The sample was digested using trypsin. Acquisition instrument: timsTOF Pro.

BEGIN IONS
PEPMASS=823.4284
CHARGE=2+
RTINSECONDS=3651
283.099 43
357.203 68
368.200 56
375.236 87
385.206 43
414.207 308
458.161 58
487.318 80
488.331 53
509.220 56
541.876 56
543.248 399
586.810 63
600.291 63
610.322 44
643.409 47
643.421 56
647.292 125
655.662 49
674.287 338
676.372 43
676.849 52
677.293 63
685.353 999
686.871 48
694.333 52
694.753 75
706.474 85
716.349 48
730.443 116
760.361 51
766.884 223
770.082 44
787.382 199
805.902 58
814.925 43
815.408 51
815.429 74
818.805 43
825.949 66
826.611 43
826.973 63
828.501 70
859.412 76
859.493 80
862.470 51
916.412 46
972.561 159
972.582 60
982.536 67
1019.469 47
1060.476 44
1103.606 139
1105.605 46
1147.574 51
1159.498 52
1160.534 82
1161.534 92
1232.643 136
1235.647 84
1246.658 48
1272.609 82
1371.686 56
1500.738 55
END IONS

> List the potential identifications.
LYHEMIESGVINLK
Estimated probability: 0.99
Next best: -

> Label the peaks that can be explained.
685.353,y12(2+)
543.248,b4
674.287,b5
414.207,b3
766.884,y13(2+)
787.382,b6
1103.606,y10
1232.643,y11
730.443,y7
1272.609,b11
487.318,y4
859.493,y8
815.429,p-NH3(2+) iso1
357.203,y3-NH3
972.582,y9
676.849,y12-NH3(2+)
643.409,y6
916.412,b7
1060.476,b9
814.925,p-NH3(2+)

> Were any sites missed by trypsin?
Zero.

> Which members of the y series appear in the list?
y4, y6, y7, y8, y9, y10, y11, y12 and y13.

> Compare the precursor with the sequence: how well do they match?
Error -7.5 ppm vs. calculated m/z 823.4345.

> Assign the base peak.
At m/z 685.353: y12(2+), corresponding to the last 12 residues (HEMIESGVINLK), charge 2+.